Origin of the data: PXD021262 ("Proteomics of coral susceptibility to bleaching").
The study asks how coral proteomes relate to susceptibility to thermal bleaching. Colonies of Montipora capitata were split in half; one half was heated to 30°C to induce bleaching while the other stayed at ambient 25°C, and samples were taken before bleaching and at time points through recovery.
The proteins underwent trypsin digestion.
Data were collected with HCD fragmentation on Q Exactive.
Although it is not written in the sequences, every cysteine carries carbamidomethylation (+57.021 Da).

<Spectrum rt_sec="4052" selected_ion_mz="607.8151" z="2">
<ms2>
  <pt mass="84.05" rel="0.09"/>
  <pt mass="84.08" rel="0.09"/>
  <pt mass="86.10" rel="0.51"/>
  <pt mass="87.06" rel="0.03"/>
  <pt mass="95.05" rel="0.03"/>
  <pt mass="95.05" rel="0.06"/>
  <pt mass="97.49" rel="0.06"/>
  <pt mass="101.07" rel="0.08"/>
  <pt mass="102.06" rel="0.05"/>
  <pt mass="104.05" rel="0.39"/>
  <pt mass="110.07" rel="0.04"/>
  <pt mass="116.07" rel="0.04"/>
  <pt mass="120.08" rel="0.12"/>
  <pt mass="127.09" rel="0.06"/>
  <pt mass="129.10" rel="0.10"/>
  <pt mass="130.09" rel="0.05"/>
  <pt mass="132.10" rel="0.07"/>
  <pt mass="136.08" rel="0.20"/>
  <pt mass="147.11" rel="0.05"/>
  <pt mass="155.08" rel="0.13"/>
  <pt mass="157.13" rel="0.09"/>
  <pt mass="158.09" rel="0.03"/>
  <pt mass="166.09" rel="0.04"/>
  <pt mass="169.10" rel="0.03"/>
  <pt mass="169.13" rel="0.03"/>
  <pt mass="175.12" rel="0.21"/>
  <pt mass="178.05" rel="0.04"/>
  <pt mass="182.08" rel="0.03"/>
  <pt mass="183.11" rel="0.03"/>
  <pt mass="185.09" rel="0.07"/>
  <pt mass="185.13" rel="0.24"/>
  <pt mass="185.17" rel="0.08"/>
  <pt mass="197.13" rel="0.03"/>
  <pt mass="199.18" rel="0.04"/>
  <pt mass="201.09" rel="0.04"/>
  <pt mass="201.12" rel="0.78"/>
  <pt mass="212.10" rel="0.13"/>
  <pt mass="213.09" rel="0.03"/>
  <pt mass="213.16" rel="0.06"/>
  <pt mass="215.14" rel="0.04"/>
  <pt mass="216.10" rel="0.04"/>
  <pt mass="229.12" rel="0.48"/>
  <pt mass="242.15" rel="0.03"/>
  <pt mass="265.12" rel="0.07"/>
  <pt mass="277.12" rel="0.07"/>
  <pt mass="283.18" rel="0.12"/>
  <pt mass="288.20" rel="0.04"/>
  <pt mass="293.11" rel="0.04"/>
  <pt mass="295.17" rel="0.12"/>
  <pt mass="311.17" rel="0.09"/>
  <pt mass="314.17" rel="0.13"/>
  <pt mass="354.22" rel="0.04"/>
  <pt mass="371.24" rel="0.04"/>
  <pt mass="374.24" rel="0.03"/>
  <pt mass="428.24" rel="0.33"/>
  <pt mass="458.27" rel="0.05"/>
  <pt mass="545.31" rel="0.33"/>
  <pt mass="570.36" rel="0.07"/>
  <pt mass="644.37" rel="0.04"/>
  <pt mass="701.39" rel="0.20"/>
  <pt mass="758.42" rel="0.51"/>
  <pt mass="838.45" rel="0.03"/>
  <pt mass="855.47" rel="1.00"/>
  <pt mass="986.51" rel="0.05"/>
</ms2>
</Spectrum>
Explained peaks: y(1) at 175.12; y(3) at 371.24; y(4) at 458.27; y(5) at 545.31; y(6) at 644.37; y(7) at 701.39; y(8) at 758.42; y(9) at 855.47; y(9)++ at 428.24; y(10) at 986.51; b(2) at 229.12; y(1)-NH3 at 158.09; y(3)-NH3 at 354.22; y(9)-NH3 at 838.45; a(2) at 201.12; internal PG-CO at 127.09; internal PG at 155.08; internal PV-CO at 169.13; internal SP at 185.09; internal PV at 197.13; internal PGG at 212.10; internal PGGV at 311.17; immonium L/I at 86.10; immonium M at 104.05
Best candidate: DLMPGGVSSPVR
Certainty: 0.99
PTMs: none
Error: +2.6 ppm
Share of listed intensity explained: 67%
Backbone bonds with an ion: 9 of 11
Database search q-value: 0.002
Precursor neutral mass: 1213.616 Da